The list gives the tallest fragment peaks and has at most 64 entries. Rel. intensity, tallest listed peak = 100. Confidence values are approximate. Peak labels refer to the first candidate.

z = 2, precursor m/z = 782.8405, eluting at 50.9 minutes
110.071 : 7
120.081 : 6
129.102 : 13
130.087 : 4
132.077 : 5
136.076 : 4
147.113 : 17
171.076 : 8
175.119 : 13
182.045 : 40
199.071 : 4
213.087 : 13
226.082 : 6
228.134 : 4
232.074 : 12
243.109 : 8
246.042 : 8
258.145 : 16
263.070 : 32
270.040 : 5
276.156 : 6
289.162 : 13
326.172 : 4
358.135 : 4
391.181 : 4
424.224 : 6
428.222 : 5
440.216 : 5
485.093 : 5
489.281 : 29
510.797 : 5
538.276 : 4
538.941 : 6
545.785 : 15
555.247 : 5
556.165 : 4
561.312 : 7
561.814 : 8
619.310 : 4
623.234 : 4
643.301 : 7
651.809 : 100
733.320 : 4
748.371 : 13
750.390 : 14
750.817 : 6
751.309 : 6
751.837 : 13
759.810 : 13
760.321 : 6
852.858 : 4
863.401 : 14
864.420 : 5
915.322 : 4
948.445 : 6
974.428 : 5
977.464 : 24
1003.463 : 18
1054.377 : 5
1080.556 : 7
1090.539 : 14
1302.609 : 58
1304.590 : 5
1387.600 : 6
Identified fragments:
ion	m/z
y1 +R	175.119
y2 +N	289.162
y4 +SI	489.281
y6 +C[Carbamidomethyl]V	748.371
y7 +D	863.401
y8 +N	977.464
y9 +L	1090.539
y11 +PD	1302.609
y11++	651.809
b2 +DM[Oxidation]	263.070
y11-NH3++	643.301
b2-CH4SO	199.071
int(PD)	213.087
int(LN)	228.134
int(PDL)	326.172
int(PDLN)	440.216
Proposed peptides: {"DM[Oxidation]PDLNDC[Carbamidomethyl]VSINR": "99%"}
Formula: C61H101N19O25S2
Calculated mass: 1563.6657 Da
Precursor error: +0.5 ppm
Share of listed intensity explained: 48%
Protein: Enhancer of polycomb homolog 2 (EPC2, Q52LR7)
Residues: 24-36
Species: Homo sapiens
Residues the ladder does not order: D1-M2, P3-D4, C8-V9, S10-I11

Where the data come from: Source organism: Homo sapiens. The peptides come from proteins digested with trypsin. How were the ions fragmented? By HCD.